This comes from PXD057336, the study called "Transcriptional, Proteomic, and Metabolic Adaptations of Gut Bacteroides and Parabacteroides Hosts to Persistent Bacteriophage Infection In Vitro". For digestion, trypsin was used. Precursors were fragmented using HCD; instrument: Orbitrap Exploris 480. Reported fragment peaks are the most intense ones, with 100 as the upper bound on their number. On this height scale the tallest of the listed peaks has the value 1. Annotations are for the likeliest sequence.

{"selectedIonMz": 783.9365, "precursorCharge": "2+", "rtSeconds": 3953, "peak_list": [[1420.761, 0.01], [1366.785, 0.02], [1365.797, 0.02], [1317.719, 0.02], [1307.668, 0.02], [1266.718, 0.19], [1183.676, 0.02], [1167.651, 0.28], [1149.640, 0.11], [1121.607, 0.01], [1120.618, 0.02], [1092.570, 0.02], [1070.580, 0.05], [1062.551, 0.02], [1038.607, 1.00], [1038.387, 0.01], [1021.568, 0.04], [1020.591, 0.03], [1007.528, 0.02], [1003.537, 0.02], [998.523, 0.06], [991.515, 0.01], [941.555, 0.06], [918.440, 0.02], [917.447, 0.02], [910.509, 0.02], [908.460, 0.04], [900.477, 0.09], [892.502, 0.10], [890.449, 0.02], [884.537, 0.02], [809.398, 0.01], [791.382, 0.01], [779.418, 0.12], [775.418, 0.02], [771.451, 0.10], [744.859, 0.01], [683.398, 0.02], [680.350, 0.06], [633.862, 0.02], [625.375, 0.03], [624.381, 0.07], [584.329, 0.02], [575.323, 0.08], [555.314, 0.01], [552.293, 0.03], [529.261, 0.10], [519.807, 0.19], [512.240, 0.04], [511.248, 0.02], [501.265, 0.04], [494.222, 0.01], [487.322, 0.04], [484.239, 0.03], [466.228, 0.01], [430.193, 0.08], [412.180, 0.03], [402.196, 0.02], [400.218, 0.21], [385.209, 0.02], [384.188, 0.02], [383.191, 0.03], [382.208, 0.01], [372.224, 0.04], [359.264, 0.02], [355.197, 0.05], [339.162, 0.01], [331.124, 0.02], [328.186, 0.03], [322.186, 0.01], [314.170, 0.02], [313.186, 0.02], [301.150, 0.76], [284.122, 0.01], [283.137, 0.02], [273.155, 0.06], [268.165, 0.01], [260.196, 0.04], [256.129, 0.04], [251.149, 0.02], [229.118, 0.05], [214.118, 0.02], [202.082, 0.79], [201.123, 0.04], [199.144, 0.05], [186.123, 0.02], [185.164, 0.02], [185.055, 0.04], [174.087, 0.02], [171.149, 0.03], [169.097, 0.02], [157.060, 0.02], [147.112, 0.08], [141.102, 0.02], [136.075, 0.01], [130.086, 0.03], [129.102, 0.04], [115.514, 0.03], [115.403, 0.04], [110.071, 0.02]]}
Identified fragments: 147.112: y1 +K, 260.196: y2 +I, 359.264: y3 +V, 487.322: y4 +Q, 624.381: y5 +H, 771.451: y6 +F, 884.537: y7 +I, 941.555: y8 +G, 1038.607: y9 +P, 519.807: y9^2, 1167.651: y10 +E, 584.329: y10^2, 1266.718: y11 +V, 633.862: y11^2, 1365.797: y12 +V, 683.398: y12^2, 202.082: b2 +SN, 301.150: b3 +V, 400.218: b4 +V, 529.261: b5 +E, 1307.668: b12, 1420.761: b13 +I, 129.102: y1-H2O, 130.086: y1-NH3, 1149.640: y10-H2O, 575.323: y10-H2O^2, 185.055: b2-NH3, 283.137: b3-H2O, 284.122: b3-NH3, 382.208: b4-H2O, 383.191: b4-NH3, 511.248: b5-H2O, 174.087: a2, 273.155: a3, 372.224: a4, 501.265: a5, 775.418: prec-NH3^2, 171.149: internal VV-CO, 186.123: internal NV-CO, 199.144: internal VV, 201.123: internal VE-CO, 214.118: internal NV, 229.118: internal VE, 268.165: internal PGI, 313.186: internal NVV, 328.186: internal VVE, 552.293: internal PGIFH, 680.350: internal PGIFHQ, 110.071: H immonium
ID: SNVVEPGIFHQVIK
Probability: 99%
Molecular formula: C72H115N19O20
Matched intensity: 77%
Cleavages seen: 12 of 13
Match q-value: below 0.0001
Neutral mass: 1565.858 Da
Probably co-isolated: LEAAIGIPEEELRK, charge 2, m/z 784.44; its peaks: 314.170: b3, 385.209: b4, 555.314: b6, 900.477: y7, 1070.580: y9